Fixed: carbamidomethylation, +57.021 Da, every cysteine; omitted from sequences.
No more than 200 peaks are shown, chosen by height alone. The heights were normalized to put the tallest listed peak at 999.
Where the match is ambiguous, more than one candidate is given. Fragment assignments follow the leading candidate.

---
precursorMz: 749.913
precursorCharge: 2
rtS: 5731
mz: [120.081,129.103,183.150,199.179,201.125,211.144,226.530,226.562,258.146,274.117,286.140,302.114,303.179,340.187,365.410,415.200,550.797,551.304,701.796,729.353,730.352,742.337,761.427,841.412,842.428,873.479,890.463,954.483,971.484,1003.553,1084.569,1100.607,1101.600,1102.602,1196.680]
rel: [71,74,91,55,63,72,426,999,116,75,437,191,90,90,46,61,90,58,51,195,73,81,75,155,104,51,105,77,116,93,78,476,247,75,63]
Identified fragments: 761.427 -> y6, 890.463 -> y7, 1003.553 -> y8, 1100.607 -> y9, 550.797 -> y9 2+, 286.140 -> b3, 129.103 -> y1-H2O, 1196.680 -> y10-NH3, 258.146 -> a3, 340.187 -> int(PLE), 551.304 -> y9 2+ isotope
Ranking:
1. GDIIPLELCEVLK 0.90
Chemical formula: C67H115N15O21S; Matched intensity: 32%; Cleavages seen: 5 of 12; Protein match: Argonaute-like protein (FOMPIDRAFT_1023402, S8ECS4); Protein positions: 377-389; Observed mass: 1497.811 Da; Order not shown by the fragments: G1-I3, L8-K13
Probably co-isolated: DWLIELPVDDQR (2+, m/z 749.88): 302.114 -> b2, 303.179 -> y2, 415.200 -> b3, 729.353 -> y6, 971.484 -> y8, 1084.569 -> y9

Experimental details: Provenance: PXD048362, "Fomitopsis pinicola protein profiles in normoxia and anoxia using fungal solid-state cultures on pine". Sample source (organism): Fomitopsis pinicola. Proteins were digested with trypsin. Instrument = Orbitrap Exploris 480.